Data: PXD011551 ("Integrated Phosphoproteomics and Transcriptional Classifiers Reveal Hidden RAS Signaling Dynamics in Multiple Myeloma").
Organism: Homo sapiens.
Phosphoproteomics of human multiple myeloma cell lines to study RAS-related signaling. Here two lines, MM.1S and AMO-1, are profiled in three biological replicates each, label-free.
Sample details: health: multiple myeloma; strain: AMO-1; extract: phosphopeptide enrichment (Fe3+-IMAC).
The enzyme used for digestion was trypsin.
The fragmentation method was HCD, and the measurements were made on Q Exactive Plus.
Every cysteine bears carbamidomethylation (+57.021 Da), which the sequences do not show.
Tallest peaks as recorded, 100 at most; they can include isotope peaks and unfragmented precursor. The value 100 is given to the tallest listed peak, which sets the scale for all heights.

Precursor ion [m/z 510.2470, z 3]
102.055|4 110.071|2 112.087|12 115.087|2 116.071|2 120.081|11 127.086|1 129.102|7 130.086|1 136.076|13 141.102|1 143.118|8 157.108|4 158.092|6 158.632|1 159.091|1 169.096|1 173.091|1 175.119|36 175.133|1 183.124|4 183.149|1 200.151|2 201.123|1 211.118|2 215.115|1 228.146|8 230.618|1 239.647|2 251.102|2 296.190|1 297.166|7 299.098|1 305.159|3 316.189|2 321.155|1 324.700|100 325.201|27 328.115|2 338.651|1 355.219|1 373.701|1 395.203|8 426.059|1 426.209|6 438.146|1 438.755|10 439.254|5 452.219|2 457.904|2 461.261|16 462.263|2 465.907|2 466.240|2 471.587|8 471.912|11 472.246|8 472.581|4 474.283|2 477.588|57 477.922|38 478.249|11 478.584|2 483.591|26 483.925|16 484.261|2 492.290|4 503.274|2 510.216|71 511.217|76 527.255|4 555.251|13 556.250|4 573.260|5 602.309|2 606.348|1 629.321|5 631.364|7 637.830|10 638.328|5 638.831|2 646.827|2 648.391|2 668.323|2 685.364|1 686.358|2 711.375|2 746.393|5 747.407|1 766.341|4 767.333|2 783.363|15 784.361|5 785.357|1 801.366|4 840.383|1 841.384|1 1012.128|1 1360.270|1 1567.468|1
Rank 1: RAS[+79.9663]EELDGLFRR, probability 99%
PTMs: phosphorylation on S3
Formula: C61H102N21O23P
Explained intensity: 55%
Bonds covered: 7 of 11
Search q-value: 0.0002
Protein match: Myocyte-specific enhancer factor 2D (MEF2D, Q14814)
Position in protein: 119-130
Taxon: Homo sapiens
Precursor neutral mass: 1527.719 Da
Explained peaks:
102.055: imm. E
112.087: imm. R-NH3
120.081: imm. F
157.108: y1-H2O
158.092: y1-NH3
175.119: y1
200.151: a2
211.118: b2-NH3
228.146: b2
239.647: y3^2+
296.190: y4^2+
297.166: b3-H3PO4
316.189: y5-NH3^2+
324.700: y5^2+
325.201: y5^2+ M+1
373.701: y6-NH3^2+
426.209: b4-H3PO4
438.755: y7^2+
439.254: y7^2+ M+1
461.261: y3-NH3
462.263: y3-NH3 M+1
474.283: internal-GLFR
477.588: precursor-H3PO4^3+
477.922: precursor-H3PO4^3+ M+1
503.274: y8^2+
555.251: b5-H3PO4
556.250: b5-H3PO4 M+1
602.309: y10-H3PO4^2+
631.364: y5-NH3
637.830: y11-H3PO4^2+
638.328: y11-H3PO4^2+ M+1
638.831: y11-H3PO4^2+ M+2
648.391: y5
746.393: y6-NH3
783.363: b7-H3PO4
784.361: b7-H3PO4 M+1
840.383: b8-H3PO4
841.384: b8-H3PO4 M+1